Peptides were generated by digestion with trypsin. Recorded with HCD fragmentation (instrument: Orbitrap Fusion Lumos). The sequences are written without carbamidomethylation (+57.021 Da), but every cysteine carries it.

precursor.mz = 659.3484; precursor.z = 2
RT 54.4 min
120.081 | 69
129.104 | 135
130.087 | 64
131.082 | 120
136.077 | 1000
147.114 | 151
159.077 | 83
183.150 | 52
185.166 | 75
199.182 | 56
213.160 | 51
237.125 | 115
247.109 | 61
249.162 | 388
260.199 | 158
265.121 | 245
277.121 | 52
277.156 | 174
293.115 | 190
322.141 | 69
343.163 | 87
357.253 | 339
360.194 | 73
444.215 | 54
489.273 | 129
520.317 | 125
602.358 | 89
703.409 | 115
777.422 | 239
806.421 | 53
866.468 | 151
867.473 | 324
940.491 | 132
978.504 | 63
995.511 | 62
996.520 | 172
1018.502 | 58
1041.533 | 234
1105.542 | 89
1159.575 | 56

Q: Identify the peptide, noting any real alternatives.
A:
1. LYTYGAEYPIK, 0.99

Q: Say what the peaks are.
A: 129.104 = y1-H2O, 130.087 = y1-NH3, 136.077 = immonium Y, 147.114 = y1, 237.125 = YT-CO internal, 247.109 = YT-H2O internal, 249.162 = a2, 260.199 = y2, 265.121 = YT internal, 277.156 = b2, 293.115 = EY internal, 322.141 = TYG internal, 357.253 = y3, 360.194 = b3-H2O, 520.317 = y4, 777.422 = y7, 940.491 = y8, 1041.533 = y9

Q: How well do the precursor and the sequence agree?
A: The mass error is +12.9 ppm, as the calculated m/z is 659.3399.